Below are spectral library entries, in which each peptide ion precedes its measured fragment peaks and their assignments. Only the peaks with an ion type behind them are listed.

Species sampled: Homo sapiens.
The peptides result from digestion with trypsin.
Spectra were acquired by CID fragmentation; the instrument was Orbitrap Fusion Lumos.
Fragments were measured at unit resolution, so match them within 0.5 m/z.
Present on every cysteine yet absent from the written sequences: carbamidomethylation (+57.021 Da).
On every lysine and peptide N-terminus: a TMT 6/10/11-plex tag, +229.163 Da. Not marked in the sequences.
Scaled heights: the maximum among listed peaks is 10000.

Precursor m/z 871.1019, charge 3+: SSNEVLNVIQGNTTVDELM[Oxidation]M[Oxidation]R
469.21/3066 "y3"
537.00/9590 "b8++"
582.27/2039 "y4"
641.01/999 "y11-H2O++"
647.51/2269 "b4"
686.23/4426 "b11++"
711.34/1847 "y5"
714.07/1560 "y12++"
746.47/3359 "b5"
747.50/1621 "b5 isotope"
770.53/1240 "y13++"
784.67/1406 "b13-H2O++"
793.45/3330 "b13++"
826.40/10000 "y6"
827.36/4612 "y6 isotope"
835.19/2158 "b14-H2O++"
844.11/2910 "b14++"
859.64/9102 "b6"
925.45/2739 "y7"
926.45/1622 "y7 isotope"
973.57/2161 "b7"
974.53/1425 "b7 isotope"
1026.51/3572 "y8"
1027.54/2751 "y8 isotope"
1072.64/7803 "b8"
1073.62/3093 "b8 isotope"
1127.52/1449 "y9"
1128.51/1154 "y9 isotope"
1185.71/4316 "b9"
1280.59/1266 "y11-H2O"
1281.59/1571 "y11-NH3"
1298.69/2223 "y11"
1299.61/1993 "y11 isotope"
1313.78/3174 "b10"
1314.74/2749 "b10 isotope"
1409.65/1547 "y12-NH3"
1426.67/1055 "y12"
Posterior probability: 99%

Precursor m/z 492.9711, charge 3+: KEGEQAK
358.77/8964 "b2++"
376.25/4299 "y1"
377.21/1062 "y1 isotope"
429.28/1480 "y2-H2O"
447.31/3342 "y2"
448.44/1166 "y2 isotope"
451.89/10000 "b4++"
487.14/9647 "p-H2O+++"
515.92/4234 "b5++"
551.39/4144 "b6++"
558.37/1103 "y3-NH3"
575.43/4442 "y3"
704.49/950 "y4"
761.49/4165 "y5"
890.59/1161 "y6"
902.58/674 "b4"
Posterior probability: 99%

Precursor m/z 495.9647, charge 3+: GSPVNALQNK
309.77/1808 "y3++"
342.76/1232 "b5++"
366.32/876 "y4++"
376.34/2029 "y1"
378.26/8423 "b6++"
401.81/460 "y5++"
434.88/10000 "b7++"
458.90/424 "y6++"
472.27/238 "y2-H2O"
473.32/795 "y2-NH3"
474.36/256 "y2-NH3 isotope"
490.33/5366 "y2"
491.38/197 "y2 isotope"
555.99/2010 "b9++"
570.41/823 "b4"
601.40/1796 "y3-NH3"
602.42/171 "y3-NH3 isotope"
618.43/6050 "y3"
619.38/507 "y3 isotope"
684.41/917 "b5"
685.41/124 "b5 isotope"
714.49/205 "y4-NH3"
731.48/273 "y4"
755.48/4475 "b6"
756.41/497 "b6 isotope"
868.59/1737 "b7"
869.49/245 "b7 isotope"
Posterior probability: 99%

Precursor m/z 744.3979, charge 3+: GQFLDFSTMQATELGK
376.30/2303 "y1"
377.32/451 "y1 isotope"
433.36/10000 "y2"
434.33/2251 "y2 isotope"
546.39/5841 "y3"
547.44/1648 "y3 isotope"
675.47/1557 "y4 or b4"
728.33/1162 "b11++"
776.51/1203 "y5"
777.54/706 "y5 isotope"
790.49/328 "b5"
829.63/403 "y6-H2O"
834.37/2557 "b13-H2O++"
843.37/656 "b13++"
847.62/541 "y6"
848.57/293 "y6 isotope"
899.93/1193 "b14++ or y14-H2O++"
937.55/893 "b6"
938.55/685 "b6 isotope"
975.71/273 "y7"
1024.56/272 "b7"
1125.63/378 "b8"
1256.67/488 "b9"
1384.76/384 "b10"
Posterior probability: 99%

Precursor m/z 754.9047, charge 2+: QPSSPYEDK
330.28/1260 "a1"
358.24/3367 "b1"
359.17/128 "b1 isotope"
376.33/2786 "y1"
491.35/753 "y2"
542.43/373 "b3"
576.40/294 "y8++"
601.44/248 "a4"
611.36/219 "b4-H2O"
620.40/353 "y3"
629.44/992 "b4"
746.22/829 "p-H2O++"
880.61/2084 "y5"
889.60/185 "b6"
967.62/616 "y6"
1018.58/670 "b7"
1036.59/111 "y7-H2O"
1054.62/381 "y7"
1133.63/3711 "b8"
1151.73/10000 "y8"
Posterior probability: 99%

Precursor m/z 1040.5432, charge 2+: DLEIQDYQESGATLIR
345.29/2043 "b1"
430.29/549 "a2"
458.32/1556 "b2"
502.29/399 "y4"
559.37/1245 "a3"
587.35/6888 "b3"
588.35/2627 "b3 isotope"
630.43/649 "y6"
672.50/631 "a4"
700.48/2772 "b4"
701.45/1552 "b4 isotope"
717.45/3233 "y7"
718.42/1633 "y7 isotope"
828.52/2253 "b5"
846.49/1196 "y8"
847.52/729 "y8 isotope"
926.54/405 "b6-NH3"
943.58/10000 "b6"
974.70/1049 "y9"
975.62/815 "y9 isotope"
1106.64/1383 "b7"
1120.69/467 "y10-NH3"
1137.68/7971 "y10"
1234.68/1285 "b8"
1235.70/1886 "y11-NH3"
1252.69/1938 "y11"
1362.73/475 "y12-H2O"
1363.72/2880 "b9"
1380.80/2394 "y12"
1493.84/2022 "y13"
1605.88/591 "y14-NH3"
1622.94/527 "y14"
1735.99/590 "y15"
1775.88/452 "b14-NH3"
1905.94/406 "b15"
Posterior probability: 99%